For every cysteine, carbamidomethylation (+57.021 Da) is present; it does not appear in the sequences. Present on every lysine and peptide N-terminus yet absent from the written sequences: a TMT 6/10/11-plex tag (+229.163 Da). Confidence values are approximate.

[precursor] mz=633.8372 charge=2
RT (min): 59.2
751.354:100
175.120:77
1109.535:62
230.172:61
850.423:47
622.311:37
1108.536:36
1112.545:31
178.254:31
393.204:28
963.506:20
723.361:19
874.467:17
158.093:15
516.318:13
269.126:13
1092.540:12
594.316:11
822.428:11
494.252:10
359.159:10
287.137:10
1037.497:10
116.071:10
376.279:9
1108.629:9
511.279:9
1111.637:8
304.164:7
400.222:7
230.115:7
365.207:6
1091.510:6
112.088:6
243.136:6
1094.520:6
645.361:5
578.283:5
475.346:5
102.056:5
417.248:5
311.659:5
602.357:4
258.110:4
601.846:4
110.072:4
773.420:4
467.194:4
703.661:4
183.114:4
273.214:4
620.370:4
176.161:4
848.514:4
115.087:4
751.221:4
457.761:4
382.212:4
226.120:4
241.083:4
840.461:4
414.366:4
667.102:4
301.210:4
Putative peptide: M[+31.9898]TQEVLER (0.90)
PTMs: dioxidation on M1 | Protein's organism: Desulfitobacterium hafniense | Neutral mass: 1265.660 Da | Stretches of unproven order: none
Ions assigned:
175.120: y1
304.164: y2
417.248: y3
516.318: y4
645.361: y5
773.420: y6
874.467: y7
393.204: b1
494.252: b2
622.311: b3
751.354: b4
850.423: b5
963.506: b6
158.093: y1-17
287.137: y2-17
400.222: y3-17
365.207: a1
594.316: a3
723.361: a4
822.428: a5
230.115: int(TQ)
243.136: int(LE)
258.110: int(QE)
359.159: int(TQE)
102.056: immonium E
112.088: immonium R-17
230.172: intact tag

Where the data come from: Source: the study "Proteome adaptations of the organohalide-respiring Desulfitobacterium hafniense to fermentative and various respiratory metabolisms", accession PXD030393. The sample derives from Desulfitobacterium hafniense DCB-2. Conditions of this sample: strain: DCB-2; material: cells; extract: OFF-Gel peptide fraction; fraction: 02. The protein sample was treated with trypsin for digestion. How were the spectra acquired? On Orbitrap Fusion Lumos, using HCD.